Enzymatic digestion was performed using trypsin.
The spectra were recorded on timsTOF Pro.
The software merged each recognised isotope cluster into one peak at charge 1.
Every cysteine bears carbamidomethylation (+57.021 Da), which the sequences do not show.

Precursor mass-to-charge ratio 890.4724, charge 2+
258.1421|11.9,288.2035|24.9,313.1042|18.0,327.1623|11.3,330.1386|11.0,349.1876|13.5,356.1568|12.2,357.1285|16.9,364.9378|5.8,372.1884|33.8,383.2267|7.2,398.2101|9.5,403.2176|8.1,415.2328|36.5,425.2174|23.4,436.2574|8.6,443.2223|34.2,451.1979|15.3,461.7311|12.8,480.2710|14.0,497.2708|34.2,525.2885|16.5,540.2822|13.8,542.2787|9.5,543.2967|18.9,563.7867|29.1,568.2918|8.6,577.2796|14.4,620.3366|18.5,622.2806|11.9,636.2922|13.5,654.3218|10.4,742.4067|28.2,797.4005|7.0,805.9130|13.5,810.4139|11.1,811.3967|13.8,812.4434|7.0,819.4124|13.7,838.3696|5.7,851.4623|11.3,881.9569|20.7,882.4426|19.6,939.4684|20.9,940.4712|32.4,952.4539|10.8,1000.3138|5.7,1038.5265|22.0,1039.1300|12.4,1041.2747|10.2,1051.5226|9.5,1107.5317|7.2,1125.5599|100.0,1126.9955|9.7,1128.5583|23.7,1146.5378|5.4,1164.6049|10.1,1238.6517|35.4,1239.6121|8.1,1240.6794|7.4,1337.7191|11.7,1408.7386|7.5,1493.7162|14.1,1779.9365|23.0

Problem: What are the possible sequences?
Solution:
  GISNAVISVEGVNHDIR (confidence 0.99)

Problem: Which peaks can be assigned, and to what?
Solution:
m/z 258.1421: b3
m/z 288.2035: y2
m/z 372.1884: b4
m/z 425.2174: b5-H2O
m/z 443.2223: b5
m/z 461.7311: y8-NH3²⁺
m/z 540.2822: y4
m/z 654.3218: y5
m/z 742.4067: b8
m/z 810.4139: y7
m/z 881.9569: parent-NH3²⁺
m/z 939.4684: y8
m/z 1038.5265: y9
m/z 1107.5317: y10-H2O
m/z 1125.5599: y10
m/z 1238.6517: y11
m/z 1337.7191: y12
m/z 1408.7386: y13
m/z 1779.9365: parent